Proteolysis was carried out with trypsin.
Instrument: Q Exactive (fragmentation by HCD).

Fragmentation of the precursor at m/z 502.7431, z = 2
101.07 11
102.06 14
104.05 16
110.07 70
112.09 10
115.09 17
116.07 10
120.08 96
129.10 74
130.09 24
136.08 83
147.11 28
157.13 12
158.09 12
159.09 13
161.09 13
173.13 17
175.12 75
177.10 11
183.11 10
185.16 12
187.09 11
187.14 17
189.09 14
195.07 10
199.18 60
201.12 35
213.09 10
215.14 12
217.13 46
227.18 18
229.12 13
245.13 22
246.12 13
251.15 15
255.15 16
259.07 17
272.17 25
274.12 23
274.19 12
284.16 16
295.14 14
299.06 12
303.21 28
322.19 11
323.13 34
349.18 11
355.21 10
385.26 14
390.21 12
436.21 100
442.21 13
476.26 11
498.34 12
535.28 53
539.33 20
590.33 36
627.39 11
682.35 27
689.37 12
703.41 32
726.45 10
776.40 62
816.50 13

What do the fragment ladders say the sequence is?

Charge 2+ and m/z 502.7431 put the neutral mass of the precursor at 1003.472 Da.

Take water plus a proton (19.018) as the start and read the y series from the C-terminus:
y1 175.12: +156.10 = R
y3 349.18: +174.06 = a gap that could be A + C, or S + S
y4 436.21: +87.03 = S
y5 535.28: +99.07 = V
y6 682.35: +147.07 = F
Interval from the last y ion to the full peptide (MH+): 322.13 = an unread stretch

Sequence with mass gaps: [322.13]FVS[174.06]R.

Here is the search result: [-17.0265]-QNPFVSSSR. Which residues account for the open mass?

322.13: [-17.0265]-QNP, 322.128 by calculation
174.06: SS, 174.064 by calculation
The whole peptide comes to 1003.472 Da, against 1003.472 measured.

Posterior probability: 0.99
Peak annotations: 101.07 -> immonium Q, 112.09 -> immonium R-NH3, 120.08 -> immonium F, 158.09 -> y(1)-NH3, 175.12 -> y(1), 245.13 -> y(2)-NH3, 295.14 -> a(3), 323.13 -> b(3), 349.18 -> y(3), 390.21 -> y(7)++, 436.21 -> y(4), 535.28 -> y(5), 682.35 -> y(6)